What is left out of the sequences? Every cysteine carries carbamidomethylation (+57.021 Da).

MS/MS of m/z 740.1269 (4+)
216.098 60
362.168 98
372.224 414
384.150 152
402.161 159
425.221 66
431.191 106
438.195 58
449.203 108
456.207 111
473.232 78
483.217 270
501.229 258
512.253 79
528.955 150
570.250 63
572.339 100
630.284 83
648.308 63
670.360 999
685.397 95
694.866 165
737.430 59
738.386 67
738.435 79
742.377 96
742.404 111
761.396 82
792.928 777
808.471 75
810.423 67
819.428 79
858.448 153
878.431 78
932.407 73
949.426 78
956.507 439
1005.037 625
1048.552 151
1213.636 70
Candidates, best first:
  GENTVFDVSPPVMPVSVEHQHVTVPQK (prob. 90%)
Elemental formula: C131H205N35O41S
Mass error: +1.1 ppm
Bonds covered: 11 of 26
Order not shown by the fragments: G1-T4, F6-V8, P11-V12, P14-V15, S16-Q20, H21-V22, T23-V24, P25-K27
Peak annotations:
216.098 60 internal NT
362.168 98 internal VFD
372.224 414 y3+
384.150 152 b4-H2O+
402.161 159 b4+
425.221 66 internal PPVM
431.191 106 unassigned
438.195 58 unassigned
449.203 108 internal FDVS
456.207 111 unassigned
473.232 78 a5+
483.217 270 b5-H2O+
501.229 258 b5+
512.253 79 unassigned
528.955 150 y14+++
570.250 63 unassigned
572.339 100 y5+
630.284 83 b6-H2O+
648.308 63 unassigned
670.360 999 y18+++
685.397 95 unassigned
694.866 165 y12++
737.430 59 unassigned
738.386 67 unassigned
738.435 79 unassigned
742.377 96 unassigned
742.404 111 unassigned
761.396 82 unassigned
792.928 777 y14++
808.471 75 y7+
810.423 67 unassigned
819.428 79 unassigned
858.448 153 y15++
878.431 78 unassigned
932.407 73 b9-NH3+
949.426 78 b9+
956.507 439 y17++
1005.037 625 y18++
1048.552 151 y19++
1213.636 70 unassigned

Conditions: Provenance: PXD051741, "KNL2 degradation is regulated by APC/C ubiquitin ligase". Organism: Arabidopsis thaliana. The sample: extract: IgG bead affinity purification, in-gel tryptic digest. Protein digestion was performed with trypsin. Instrument for these spectra: maXis.